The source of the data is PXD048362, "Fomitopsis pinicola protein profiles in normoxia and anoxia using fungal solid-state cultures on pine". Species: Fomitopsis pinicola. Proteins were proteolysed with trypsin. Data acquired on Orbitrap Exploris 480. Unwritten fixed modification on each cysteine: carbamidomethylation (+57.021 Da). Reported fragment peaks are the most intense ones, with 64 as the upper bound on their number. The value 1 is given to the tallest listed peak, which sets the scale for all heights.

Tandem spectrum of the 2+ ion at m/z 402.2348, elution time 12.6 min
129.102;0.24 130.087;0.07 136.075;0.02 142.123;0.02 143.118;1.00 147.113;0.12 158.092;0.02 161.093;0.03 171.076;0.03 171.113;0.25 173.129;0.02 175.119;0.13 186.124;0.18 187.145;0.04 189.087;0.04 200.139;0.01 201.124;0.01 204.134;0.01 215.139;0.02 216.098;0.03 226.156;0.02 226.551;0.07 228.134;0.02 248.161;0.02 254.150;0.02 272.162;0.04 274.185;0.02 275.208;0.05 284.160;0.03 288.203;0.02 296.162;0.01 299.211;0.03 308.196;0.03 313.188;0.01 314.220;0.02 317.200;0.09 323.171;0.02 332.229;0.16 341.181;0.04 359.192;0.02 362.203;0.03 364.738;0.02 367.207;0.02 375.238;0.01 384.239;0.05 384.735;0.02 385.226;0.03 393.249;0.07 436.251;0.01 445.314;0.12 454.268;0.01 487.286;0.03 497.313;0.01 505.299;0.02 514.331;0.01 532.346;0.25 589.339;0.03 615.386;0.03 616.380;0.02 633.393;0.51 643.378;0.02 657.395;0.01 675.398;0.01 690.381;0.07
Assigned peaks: y1 147.11, y2 248.16, y3 362.20, y5 589.34, y6 690.38, b2 215.14, y1-H2O 129.10, y1-NH3 130.09, a2 187.15
Candidate sequences:
- ITNINTK | 0.90
Modifications: none
Formula: C34H62N10O12
Theoretical neutral mass: 802.4549 Da
Precursor error: +0.2 ppm
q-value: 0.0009
Neutral mass: 802.455 Da
Order not fixed by the main ion series: N3-I4